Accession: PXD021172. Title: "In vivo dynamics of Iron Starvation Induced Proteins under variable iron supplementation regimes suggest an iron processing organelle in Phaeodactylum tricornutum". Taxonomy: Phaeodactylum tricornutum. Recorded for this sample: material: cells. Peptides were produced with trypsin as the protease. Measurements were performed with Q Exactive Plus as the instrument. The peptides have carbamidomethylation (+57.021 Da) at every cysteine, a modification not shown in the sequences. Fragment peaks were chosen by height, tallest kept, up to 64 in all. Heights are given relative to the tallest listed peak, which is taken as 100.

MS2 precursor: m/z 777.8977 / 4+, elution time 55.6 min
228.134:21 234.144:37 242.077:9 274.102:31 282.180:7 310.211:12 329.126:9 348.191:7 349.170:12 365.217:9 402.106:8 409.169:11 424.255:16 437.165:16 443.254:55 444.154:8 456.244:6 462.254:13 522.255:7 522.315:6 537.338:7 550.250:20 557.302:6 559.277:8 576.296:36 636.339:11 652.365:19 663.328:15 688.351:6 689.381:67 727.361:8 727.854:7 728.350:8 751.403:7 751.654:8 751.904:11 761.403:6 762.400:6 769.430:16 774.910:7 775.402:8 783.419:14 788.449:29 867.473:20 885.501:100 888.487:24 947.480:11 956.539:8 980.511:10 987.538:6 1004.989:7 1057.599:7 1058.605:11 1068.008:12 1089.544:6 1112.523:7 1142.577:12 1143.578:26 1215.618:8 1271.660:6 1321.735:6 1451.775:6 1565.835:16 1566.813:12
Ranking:
1. SDAYLLVDHKPVLNPACN(deam)GSAPVINLDSK (98%)
PTMs: deamidation on N18 | Explained intensity: 70% | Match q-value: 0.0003
Fragment matches: 228.134 is internal LN | 234.144 is y2+ | 274.102 is b3+ | 310.211 is internal PVL | 329.126 is internal PAC | 348.191 is internal AYL | 349.170 is y3+ | 409.169 is a4+ | 424.255 is internal PVLN | 437.165 is b4+ | 443.254 is y8++ | 444.154 is internal PACN(deam) | 456.244 is internal INLD | 462.254 is y4+ | 522.255 is a5+ | 537.338 is internal PVINL | 550.250 is b5+ | 576.296 is y5+ | 652.365 is internal PVINLD | 663.328 is b6+ | 689.381 is y6+ | 762.400 is b7+ | 774.910 is b14-NH3++ | 783.419 is b14++ | 788.449 is y7+ | 885.501 is y8+ | 947.480 is b17++ | 956.539 is y9+ | 1004.989 is b18++ | 1068.008 is b20-H2O++ | 1142.577 is b10+ | 1215.618 is y12+ | 1271.660 is y24-NH3++ | 1451.775 is b13+ | 1565.835 is b14+